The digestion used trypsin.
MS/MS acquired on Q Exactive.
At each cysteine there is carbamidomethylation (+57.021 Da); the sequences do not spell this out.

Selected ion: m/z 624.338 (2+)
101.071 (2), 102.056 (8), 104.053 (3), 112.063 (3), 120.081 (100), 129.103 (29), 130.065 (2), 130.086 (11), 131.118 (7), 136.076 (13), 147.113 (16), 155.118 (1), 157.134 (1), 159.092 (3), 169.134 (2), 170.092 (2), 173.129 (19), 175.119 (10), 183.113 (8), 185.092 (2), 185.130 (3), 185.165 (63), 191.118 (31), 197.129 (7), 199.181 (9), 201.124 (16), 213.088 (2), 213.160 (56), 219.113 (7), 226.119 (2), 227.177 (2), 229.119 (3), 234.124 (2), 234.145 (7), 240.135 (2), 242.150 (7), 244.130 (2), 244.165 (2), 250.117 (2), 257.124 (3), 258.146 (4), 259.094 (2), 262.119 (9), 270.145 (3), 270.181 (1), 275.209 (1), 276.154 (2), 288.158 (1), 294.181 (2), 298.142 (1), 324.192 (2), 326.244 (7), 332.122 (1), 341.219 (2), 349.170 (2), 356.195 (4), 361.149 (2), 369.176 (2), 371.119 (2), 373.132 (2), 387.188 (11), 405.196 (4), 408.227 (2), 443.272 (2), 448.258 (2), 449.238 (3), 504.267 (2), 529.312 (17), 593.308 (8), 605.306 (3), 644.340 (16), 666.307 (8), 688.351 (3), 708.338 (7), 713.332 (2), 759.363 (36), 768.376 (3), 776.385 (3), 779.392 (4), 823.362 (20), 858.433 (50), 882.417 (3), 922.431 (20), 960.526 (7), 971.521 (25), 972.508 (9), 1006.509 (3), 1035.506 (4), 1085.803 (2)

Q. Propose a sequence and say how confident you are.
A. VLIVDDSALM[Oxidation]R [very high, 99%]

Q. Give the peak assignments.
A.
y1	175.12
y5	593.31
y6	708.34
y7	823.36
y8	922.43
y9	1035.51
b2	213.16
b3	326.24
y5-CH4SO	529.31
y6-CH4SO	644.34
y7-CH4SO	759.36
y8-CH4SO	858.43
y9-CH4SO	971.52
a2	185.17
int. DSAL	387.19
imm. M	104.05